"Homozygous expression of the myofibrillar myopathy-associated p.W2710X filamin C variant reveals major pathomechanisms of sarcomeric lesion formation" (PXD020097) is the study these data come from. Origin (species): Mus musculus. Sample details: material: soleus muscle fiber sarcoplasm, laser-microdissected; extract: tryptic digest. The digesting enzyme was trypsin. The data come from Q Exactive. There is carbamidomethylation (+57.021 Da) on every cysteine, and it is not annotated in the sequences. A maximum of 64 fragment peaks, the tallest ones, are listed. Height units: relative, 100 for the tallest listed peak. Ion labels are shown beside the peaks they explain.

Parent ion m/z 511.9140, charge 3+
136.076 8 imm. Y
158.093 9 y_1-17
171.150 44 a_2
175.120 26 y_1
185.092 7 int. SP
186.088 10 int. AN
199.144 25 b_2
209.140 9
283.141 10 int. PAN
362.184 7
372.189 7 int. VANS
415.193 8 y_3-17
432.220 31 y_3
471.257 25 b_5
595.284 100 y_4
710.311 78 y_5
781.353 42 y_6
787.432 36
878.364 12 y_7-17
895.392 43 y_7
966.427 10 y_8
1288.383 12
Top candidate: VVANSPANADYQER, almost certain
Molecular formula: C64H100N20O24
Intensity explained: 89%
Backbone bonds with an ion: 9 of 13
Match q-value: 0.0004